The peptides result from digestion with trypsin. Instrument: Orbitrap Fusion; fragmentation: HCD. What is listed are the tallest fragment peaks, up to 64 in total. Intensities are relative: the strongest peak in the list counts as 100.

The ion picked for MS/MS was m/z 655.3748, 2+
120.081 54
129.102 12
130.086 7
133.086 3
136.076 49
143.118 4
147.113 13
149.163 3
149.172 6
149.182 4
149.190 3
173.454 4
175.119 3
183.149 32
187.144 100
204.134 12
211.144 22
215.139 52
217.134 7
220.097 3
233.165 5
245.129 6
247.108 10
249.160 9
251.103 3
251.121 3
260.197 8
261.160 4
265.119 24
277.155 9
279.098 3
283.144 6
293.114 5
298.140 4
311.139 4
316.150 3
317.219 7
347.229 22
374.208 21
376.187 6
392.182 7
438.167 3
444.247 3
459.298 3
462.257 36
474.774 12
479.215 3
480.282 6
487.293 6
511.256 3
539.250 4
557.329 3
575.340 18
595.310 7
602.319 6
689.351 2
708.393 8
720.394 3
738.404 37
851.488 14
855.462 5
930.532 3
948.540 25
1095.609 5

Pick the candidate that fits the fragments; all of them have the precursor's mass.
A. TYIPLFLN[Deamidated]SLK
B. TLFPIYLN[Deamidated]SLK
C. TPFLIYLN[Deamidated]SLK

B, peptide TLFPIYLN[Deamidated]SLK.

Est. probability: 0.99
Fragment ions: immonium F 120.081, y1-H2O 129.102, y1-NH3 130.086, immonium Y 136.076, y1 147.113, internal PI-CO 183.149, a2 187.144, internal PI 211.144, b2 215.139, internal FP-CO 217.134, internal LF-CO 233.165, internal FP 245.129, internal IY-CO 249.160, y2 260.197, internal LF 261.160, internal IY 277.155, internal LN[Deamidated]S-H2O 298.140, internal LN[Deamidated]S 316.150, y3 347.229, internal PIY 374.208, internal YLN[Deamidated] 392.182, y4-H2O 444.247, y4 462.257, y8++ 474.774, internal YLN[Deamidated]S 479.215, internal PIYL 487.293, y5-H2O 557.329, y5 575.340, internal PIYLN[Deamidated] 602.319, internal PIYLN[Deamidated]S 689.351, y6-H2O 720.394, y6 738.404, y7 851.488, y8-H2O 930.532, y8 948.540, y9 1095.609